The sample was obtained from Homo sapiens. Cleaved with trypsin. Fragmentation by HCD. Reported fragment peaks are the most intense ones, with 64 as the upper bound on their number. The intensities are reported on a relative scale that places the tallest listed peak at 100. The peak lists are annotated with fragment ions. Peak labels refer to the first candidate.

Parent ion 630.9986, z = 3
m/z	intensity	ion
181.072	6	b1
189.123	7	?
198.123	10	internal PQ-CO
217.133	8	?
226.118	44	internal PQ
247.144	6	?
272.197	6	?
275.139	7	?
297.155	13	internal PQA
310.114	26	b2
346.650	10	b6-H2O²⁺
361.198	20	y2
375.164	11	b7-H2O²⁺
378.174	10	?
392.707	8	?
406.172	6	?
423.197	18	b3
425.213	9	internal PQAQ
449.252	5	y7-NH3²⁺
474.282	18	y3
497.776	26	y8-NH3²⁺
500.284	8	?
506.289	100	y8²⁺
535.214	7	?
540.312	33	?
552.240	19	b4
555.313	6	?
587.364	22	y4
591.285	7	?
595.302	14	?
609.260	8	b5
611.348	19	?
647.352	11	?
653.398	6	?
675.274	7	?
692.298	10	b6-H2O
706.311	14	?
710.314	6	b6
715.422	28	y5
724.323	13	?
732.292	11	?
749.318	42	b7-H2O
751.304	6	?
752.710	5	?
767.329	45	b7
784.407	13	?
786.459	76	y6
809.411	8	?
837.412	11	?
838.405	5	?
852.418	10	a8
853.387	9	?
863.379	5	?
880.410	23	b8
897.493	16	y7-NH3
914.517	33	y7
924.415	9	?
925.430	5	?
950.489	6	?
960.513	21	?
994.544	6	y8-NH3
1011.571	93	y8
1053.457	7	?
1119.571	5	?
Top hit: (carb)-HEIEGTGLPQAQLLWR (confidence 99%)
PTMs: carbamylation on the N-terminus; Elemental formula: C84H131N25O25; Theoretical neutral mass: 1889.9748 Da; Matched intensity: 70%; Bond coverage: 14 of 15